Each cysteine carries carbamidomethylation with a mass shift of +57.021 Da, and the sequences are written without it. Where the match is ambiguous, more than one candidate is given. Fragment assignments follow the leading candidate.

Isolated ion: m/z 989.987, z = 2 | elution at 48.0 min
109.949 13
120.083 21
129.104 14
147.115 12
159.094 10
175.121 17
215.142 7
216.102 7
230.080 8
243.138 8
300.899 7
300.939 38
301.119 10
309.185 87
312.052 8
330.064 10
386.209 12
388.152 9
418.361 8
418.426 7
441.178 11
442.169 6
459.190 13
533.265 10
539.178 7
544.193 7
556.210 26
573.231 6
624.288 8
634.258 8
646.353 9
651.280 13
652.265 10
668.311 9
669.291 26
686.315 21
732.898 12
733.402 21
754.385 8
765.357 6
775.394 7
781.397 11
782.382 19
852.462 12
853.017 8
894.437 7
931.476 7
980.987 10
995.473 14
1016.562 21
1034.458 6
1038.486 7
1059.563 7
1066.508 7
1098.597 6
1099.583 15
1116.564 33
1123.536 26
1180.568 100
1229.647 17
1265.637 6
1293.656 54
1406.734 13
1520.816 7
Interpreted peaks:
1180.568: y11
1293.656: y12
1116.564: y11-CH4SO
669.291: b7-NH3
556.210: b6-NH3
1123.536: y10
686.315: b7
782.382: b8-NH3
1229.647: y12-CH4SO
129.104: y1-H2O
995.473: y8
459.190: b5
1406.734: y13
147.115: y1
386.209: y3-H2O
781.397: b8-H2O
441.178: b5-H2O
301.119: internal NDA
533.265: y4
980.987: precursor-H2O++
388.152: b4
646.353: y5
668.311: b7-H2O
243.138: internal LE
230.080: internal ND
1066.508: y9
215.142: internal LE-CO
216.102: internal TN
894.437: y7
573.231: b6
442.169: b5-NH3
Proposed peptides:
1. GTNDANLLGGATTM(+15.99)LEEQK (confidence 0.99)
Modified residues: oxidation on M14 | Formula: C80H135N23O33S | Calculated monoisotopic mass: 1977.9313 Da | Backbone bonds with an ion: 12 of 18 | Observed mass: 1977.959 Da

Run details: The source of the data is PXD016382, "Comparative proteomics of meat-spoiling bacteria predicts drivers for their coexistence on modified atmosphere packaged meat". Conditions of this sample: material: bacterial cells; medium: meat simulation medium; time: exponential growth phase. Protease used: trypsin. MS/MS on Q Exactive HF-X, fragmentation by HCD.